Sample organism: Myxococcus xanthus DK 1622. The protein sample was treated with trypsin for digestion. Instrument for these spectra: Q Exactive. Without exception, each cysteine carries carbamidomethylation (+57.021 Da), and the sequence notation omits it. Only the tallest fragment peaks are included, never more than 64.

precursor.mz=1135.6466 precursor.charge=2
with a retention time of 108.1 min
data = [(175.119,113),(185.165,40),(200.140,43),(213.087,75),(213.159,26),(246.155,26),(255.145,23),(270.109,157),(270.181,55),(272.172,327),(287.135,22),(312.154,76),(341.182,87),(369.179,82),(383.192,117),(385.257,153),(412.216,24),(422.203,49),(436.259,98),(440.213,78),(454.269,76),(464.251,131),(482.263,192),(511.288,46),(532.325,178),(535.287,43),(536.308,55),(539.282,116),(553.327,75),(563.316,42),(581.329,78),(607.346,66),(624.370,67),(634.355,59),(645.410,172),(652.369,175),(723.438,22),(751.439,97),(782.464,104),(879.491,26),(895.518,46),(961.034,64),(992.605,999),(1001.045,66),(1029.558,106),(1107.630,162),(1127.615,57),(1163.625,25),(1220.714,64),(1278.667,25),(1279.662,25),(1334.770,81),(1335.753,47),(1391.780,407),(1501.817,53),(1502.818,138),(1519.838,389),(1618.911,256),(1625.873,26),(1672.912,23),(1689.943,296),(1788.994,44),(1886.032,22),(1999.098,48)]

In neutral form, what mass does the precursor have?
The neutral mass is 2269.279 Da, from (m/z − 1.00728) × 2.

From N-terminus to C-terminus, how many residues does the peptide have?
21 residues.

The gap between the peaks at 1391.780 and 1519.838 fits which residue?
Between the peaks lies a gap of 128.058, matching glutamine (Q), for which the residue mass is 128.059.

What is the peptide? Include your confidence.
* VLGPDVAVQGNLDPLHLFLPR: 0.90

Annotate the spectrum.
175.119 → y1
185.165 → a2
213.087 → PD internal
213.159 → b2
255.145 → y2-NH3
270.109 → GPD internal
270.181 → b3
272.172 → y2
312.154 → PDV internal
369.179 → GPDV internal
383.192 → LGPD internal
385.257 → y3
440.213 → NLDP internal
454.269 → a5
464.251 → b5-H2O
482.263 → b5
532.325 → y4
563.316 → b6-H2O
581.329 → b6
624.370 → a7
634.355 → b7-H2O
645.410 → y5
652.369 → b7
723.438 → a8
751.439 → b8
782.464 → y6
879.491 → b9
992.605 → y8
1001.045 → y18²⁺
1029.558 → y19²⁺
1107.630 → y9
1220.714 → y10
1278.667 → b13
1279.662 → b13 M+1
1334.770 → y11
1391.780 → y12
1501.817 → y13-H2O
1502.818 → y13-NH3
1519.838 → y13
1618.911 → y14
1625.873 → b16
1672.912 → y15-NH3
1689.943 → y15
1788.994 → y16
1886.032 → b18
1999.098 → b19

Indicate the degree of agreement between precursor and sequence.
That is an error of +9.0 ppm, since the calculated m/z is 1135.6364.

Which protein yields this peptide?
Uroporphyrinogen decarboxylase (hemE, Q1D1F0), residues 271 to 291.

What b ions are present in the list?
b2, b3, b5, b6, b7, b8, b9, b13, b16, b18 and b19.

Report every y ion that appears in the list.
y1, y2, y3, y4, y5, y6, y8, y9, y10, y11, y12, y13, y14, y15, y16, y18 and y19.